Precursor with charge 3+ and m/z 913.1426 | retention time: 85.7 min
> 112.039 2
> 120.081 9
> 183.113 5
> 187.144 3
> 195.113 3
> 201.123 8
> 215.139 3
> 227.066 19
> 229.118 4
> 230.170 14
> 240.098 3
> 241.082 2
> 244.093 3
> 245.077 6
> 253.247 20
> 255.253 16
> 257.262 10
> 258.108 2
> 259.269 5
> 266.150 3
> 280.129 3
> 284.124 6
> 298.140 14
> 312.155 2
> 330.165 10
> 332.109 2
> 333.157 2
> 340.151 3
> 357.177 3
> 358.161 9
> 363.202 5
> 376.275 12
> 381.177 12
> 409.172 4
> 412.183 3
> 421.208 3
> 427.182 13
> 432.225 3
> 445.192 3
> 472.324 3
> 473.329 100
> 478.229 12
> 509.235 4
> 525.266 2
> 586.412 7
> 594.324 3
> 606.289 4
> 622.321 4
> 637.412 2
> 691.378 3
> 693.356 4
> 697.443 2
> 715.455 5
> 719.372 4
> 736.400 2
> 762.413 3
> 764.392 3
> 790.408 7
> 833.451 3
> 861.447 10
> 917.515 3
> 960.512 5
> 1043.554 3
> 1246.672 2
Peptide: (ac)-SDLSSPPPADQLAAVTLDSDEIPK(tmt) (0.90)
Formula: C116[13C]4H194N27[15N]O44; Explained intensity: 66%; Organism: Pisum sativum; Residues whose order the peaks leave open: S1-D2, S5-V15, T16-D18, S19-D20
Annotation:
> 112.039 2 <unknown>
> 120.081 9 <unknown>
> 183.113 5 <internal LS-H2O>
> 187.144 3 <internal TL-CO>
> 195.113 3 <internal PP>
> 201.123 8 <internal LS>
> 215.139 3 <internal TL>
> 227.066 19 <b2-H2O>
> 229.118 4 <internal DL>
> 230.170 14 <whole tag>
> 240.098 3 <unknown>
> 241.082 2 <unknown>
> 244.093 3 <internal DQ>
> 245.077 6 <b2>
> 253.247 20 <unknown>
> 255.253 16 <unknown>
> 257.262 10 <unknown>
> 258.108 2 <unknown>
> 259.269 5 <unknown>
> 266.150 3 <internal PPA>
> 280.129 3 <unknown>
> 284.124 6 <internal PAD>
> 298.140 14 <unknown>
> 312.155 2 <unknown>
> 330.165 10 <a3>
> 332.109 2 <internal SDE>
> 333.157 2 <unknown>
> 340.151 3 <b3-H2O>
> 357.177 3 <internal DQL>
> 358.161 9 <b3>
> 363.202 5 <internal PPPA>
> 376.275 12 <y1>
> 381.177 12 <internal PPAD>
> 409.172 4 <unknown>
> 412.183 3 <internal PADQ>
> 421.208 3 <unknown>
> 427.182 13 <b4-H2O>
> 432.225 3 <unknown>
> 445.192 3 <b4>
> 472.324 3 <unknown>
> 473.329 100 <y2>
> 478.229 12 <internal PPPAD>
> 509.235 4 <internal PPADQ>
> 525.266 2 <internal PADQL>
> 586.412 7 <y3>
> 594.324 3 <unknown>
> 606.289 4 <internal PPPADQ>
> 622.321 4 <internal PPADQL>
> 637.412 2 <unknown>
> 691.378 3 <unknown>
> 693.356 4 <unknown>
> 697.443 2 <y4-H2O>
> 715.455 5 <y4>
> 719.372 4 <unknown>
> 736.400 2 <unknown>
> 762.413 3 <unknown>
> 764.392 3 <unknown>
> 790.408 7 <unknown>
> 833.451 3 <unknown>
> 861.447 10 <unknown>
> 917.515 3 <y6>
> 960.512 5 <unknown>
> 1043.554 3 <unknown>
> 1246.672 2 <y9>

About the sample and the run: Taxonomy: Lathyrus oleraceus subsp. oleraceus. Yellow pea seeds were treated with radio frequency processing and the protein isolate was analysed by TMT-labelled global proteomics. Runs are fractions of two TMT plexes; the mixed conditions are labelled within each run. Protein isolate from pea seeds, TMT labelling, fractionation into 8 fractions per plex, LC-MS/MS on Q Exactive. Recorded for this sample: material: seed protein isolate. The peptides result from digestion with trypsin. The instrument used was Q Exactive.